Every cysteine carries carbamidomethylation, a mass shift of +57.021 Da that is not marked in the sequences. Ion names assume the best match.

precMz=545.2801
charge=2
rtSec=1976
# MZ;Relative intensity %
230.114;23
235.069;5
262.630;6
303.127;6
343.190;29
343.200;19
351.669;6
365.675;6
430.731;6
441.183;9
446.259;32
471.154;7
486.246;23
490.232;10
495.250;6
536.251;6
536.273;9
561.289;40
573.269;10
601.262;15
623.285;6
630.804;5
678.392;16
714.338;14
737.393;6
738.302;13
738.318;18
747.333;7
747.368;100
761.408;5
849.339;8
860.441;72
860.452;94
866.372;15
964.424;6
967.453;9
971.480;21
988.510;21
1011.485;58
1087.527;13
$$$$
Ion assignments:
ion	m/z
y4	446.259
y5 +D	561.289
y6 +W	747.368
y7 +L	860.452
y7^2	430.731
y8 +Q	988.510
b2 +TQ	230.114
b3 +L	343.200
y6-NH3^2	365.675
y8-NH3	971.480
y8-NH3^2	486.246
p-H2O^2	536.273
Sequence: TQLWDEGLK [99%]
Modifications: none | Calculated mass: 1088.5502 Da | Mass error: -4.2 ppm | Intensity explained: 51% | Bonds covered: 5 of 8 | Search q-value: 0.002 | From protein: Polyphosphate kinase (ppk1, A0A0H3C7E3) | Position in protein: 128-136 | Order not shown by the fragments: E6-K9

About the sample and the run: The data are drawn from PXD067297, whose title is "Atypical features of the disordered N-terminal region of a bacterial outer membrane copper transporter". Organism: Caulobacter vibrioides NA1000. The digest was prepared with trypsin. Which instrument? timsTOF Pro.